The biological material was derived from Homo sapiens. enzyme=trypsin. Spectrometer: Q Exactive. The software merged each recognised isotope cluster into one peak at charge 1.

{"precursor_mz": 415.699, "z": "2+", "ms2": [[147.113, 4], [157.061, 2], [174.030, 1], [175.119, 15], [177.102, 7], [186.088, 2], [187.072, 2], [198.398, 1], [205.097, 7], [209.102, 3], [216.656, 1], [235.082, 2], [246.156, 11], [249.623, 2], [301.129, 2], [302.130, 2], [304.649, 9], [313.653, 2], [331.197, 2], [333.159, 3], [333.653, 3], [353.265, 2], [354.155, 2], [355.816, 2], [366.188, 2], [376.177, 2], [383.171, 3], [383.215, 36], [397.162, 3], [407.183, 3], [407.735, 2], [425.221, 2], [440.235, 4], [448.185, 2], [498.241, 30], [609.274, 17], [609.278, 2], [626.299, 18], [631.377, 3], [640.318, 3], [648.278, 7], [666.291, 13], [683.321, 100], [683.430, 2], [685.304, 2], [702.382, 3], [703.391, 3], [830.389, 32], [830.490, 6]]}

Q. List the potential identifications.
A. FGQDHAR (0.99)

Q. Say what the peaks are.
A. 683.321 y6, 383.215 y3, 830.389 parent, 498.241 y4, 626.299 y5, 609.274 y5-NH3, 175.119 y1, 666.291 y6-NH3, 246.156 y2, 304.649 y5-H2O++, 205.097 b2, 177.102 a2, 333.653 y6-NH3++, 333.159 b3, 209.102 internal-HA, 407.183 parent-NH3++, 366.188 y3-NH3, 313.653 y5++, 448.185 b4, 186.088 internal-GQ, 249.623 y4++

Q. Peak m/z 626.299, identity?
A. m/z 626.299 corresponds to y5, i.e. the last 5 residues (QDHAR), charge 1+.

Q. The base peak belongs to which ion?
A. The signal at m/z 683.321 corresponds to y6, namely the last 6 residues (GQDHAR), charge 1+.